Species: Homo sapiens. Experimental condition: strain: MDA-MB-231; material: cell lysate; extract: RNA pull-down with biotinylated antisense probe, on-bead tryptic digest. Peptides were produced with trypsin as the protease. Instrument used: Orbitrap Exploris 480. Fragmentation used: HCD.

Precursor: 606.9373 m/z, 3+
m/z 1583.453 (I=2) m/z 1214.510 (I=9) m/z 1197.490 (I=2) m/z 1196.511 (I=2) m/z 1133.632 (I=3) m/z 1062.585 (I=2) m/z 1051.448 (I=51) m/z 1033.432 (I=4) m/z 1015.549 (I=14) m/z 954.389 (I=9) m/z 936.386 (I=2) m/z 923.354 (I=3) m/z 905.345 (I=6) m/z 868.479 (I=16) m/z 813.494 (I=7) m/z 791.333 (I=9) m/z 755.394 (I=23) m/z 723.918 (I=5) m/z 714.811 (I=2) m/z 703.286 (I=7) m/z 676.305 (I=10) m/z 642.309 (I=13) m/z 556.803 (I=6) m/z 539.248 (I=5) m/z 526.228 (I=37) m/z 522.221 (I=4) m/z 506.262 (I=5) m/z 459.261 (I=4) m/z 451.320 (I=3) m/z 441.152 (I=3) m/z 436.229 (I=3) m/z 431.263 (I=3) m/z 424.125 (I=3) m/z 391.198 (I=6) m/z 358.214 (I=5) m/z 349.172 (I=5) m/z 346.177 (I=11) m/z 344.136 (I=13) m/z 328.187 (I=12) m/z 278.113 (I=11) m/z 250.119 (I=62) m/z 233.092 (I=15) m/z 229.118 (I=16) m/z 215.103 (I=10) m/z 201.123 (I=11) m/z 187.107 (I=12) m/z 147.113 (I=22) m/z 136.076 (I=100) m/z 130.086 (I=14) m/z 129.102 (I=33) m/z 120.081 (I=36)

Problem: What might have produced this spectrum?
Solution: NYLDVYPYDHW[Trp->Kynurenin]SDK - 90%

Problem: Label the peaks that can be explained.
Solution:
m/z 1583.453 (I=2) [?] m/z 1214.510 (I=9) [y(9)] m/z 1197.490 (I=2) [y(9)-NH3] m/z 1196.511 (I=2) [y(9)-H2O] m/z 1133.632 (I=3) [?] m/z 1062.585 (I=2) [?] m/z 1051.448 (I=51) [y(8)] m/z 1033.432 (I=4) [y(8)-H2O] m/z 1015.549 (I=14) [?] m/z 954.389 (I=9) [y(7)] m/z 936.386 (I=2) [y(7)-H2O] m/z 923.354 (I=3) [?] m/z 905.345 (I=6) [?] m/z 868.479 (I=16) [?] m/z 813.494 (I=7) [?] m/z 791.333 (I=9) [y(6)] m/z 755.394 (I=23) [?] m/z 723.918 (I=5) [?] m/z 714.811 (I=2) [y(11) 2+] m/z 703.286 (I=7) [internal-PYDHW[Trp->Kynurenin]] m/z 676.305 (I=10) [y(5)] m/z 642.309 (I=13) [?] m/z 556.803 (I=6) [?] m/z 539.248 (I=5) [y(4)] m/z 526.228 (I=37) [y(8) 2+] m/z 522.221 (I=4) [y(4)-NH3] m/z 506.262 (I=5) [?] m/z 459.261 (I=4) [?] m/z 451.320 (I=3) [?] m/z 441.152 (I=3) [?] m/z 436.229 (I=3) [?] m/z 431.263 (I=3) [?] m/z 424.125 (I=3) [?] m/z 391.198 (I=6) [b(3)] m/z 358.214 (I=5) [?] m/z 349.172 (I=5) [y(3)] m/z 346.177 (I=11) [?] m/z 344.136 (I=13) [?] m/z 328.187 (I=12) [internal-LDV] m/z 278.113 (I=11) [b(2)] m/z 250.119 (I=62) [a(2)] m/z 233.092 (I=15) [?] m/z 229.118 (I=16) [internal-LD] m/z 215.103 (I=10) [internal-DV] m/z 201.123 (I=11) [internal-LD-CO] m/z 187.107 (I=12) [internal-DV-CO] m/z 147.113 (I=22) [y(1)] m/z 136.076 (I=100) [imm. Y] m/z 130.086 (I=14) [y(1)-NH3] m/z 129.102 (I=33) [y(1)-H2O] m/z 120.081 (I=36) [?]

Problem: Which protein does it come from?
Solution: DNA topoisomerase 3-alpha (TOP3A, Q13472), residues 476 to 489.

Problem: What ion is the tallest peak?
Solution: m/z 136.076: imm. Y, the immonium ion of tyrosine.

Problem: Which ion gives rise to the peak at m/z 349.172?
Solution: You are looking at y(3) at m/z 349.172, which corresponds to the last 3 residues (SDK), charge 1+.

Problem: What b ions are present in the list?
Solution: b2 and b3.